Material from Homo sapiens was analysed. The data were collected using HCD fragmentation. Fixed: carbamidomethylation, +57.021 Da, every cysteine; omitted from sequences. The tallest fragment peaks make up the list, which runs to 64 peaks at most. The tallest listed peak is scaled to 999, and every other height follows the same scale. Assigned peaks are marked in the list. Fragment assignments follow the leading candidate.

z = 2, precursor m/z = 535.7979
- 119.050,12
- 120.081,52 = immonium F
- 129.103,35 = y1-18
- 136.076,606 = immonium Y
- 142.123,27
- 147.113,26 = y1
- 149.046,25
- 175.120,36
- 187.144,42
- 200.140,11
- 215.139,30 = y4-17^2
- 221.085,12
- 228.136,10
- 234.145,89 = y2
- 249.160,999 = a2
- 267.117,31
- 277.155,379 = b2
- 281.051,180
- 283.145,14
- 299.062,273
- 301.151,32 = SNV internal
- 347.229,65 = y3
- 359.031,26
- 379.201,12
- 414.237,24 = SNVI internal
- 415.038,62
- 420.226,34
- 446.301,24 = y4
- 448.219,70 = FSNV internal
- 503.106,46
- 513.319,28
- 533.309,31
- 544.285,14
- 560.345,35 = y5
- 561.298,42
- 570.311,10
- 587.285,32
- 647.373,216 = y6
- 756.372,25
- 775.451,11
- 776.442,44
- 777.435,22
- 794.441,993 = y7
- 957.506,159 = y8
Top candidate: IYFSNVISK
Match confidence: 0.99
Modifications: none | Molecular formula: C51H79N11O14 | Mass error: +0.4 ppm | Matched intensity: 77% | Source protein: Vacuolar protein sorting-associated protein 45 (VPS45, Q9NRW7) | Position in protein: 96-104 | Protein's organism: Homo sapiens | Neutral mass: 1069.581 Da | Order not fixed by the main ion series: none